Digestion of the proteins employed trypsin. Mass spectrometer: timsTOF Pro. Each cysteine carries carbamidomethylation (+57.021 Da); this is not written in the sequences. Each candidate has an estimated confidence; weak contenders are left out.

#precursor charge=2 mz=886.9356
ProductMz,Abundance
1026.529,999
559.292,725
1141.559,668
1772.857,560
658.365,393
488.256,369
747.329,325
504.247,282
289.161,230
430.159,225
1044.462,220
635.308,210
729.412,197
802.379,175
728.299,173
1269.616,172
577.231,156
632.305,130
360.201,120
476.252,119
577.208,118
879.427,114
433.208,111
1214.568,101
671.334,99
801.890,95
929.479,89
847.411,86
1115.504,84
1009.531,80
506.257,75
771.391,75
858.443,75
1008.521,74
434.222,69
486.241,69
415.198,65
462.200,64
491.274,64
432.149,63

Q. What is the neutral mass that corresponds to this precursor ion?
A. Multiplying (m/z − 1.00728) by 2 gives a neutral mass of 1771.857 Da.

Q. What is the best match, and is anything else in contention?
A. AVFDAQDPAEAVAQANR (confidence 0.99)

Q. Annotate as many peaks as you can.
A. 289.161 -> y2, 360.201 -> y3, 488.256 -> y4, 559.292 -> y5, 658.365 -> y6, 729.412 -> y7, 858.443 -> y8, 929.479 -> y9, 1026.529 -> y10, 1141.559 -> y11, 1269.616 -> y12, 635.308 -> y12^2+, 801.890 -> y15^2+, 433.208 -> b4, 504.247 -> b5, 632.305 -> b6, 747.329 -> b7, 1044.462 -> b10, 1115.504 -> b11, 1214.568 -> b12, 1008.521 -> y10-18, 415.198 -> b4-18, 486.241 -> b5-18, 476.252 -> a5, 1772.857 -> precursor, 430.159 -> int(DAQD), 462.200 -> int(FDAQ), 1009.531 -> y10-18 13C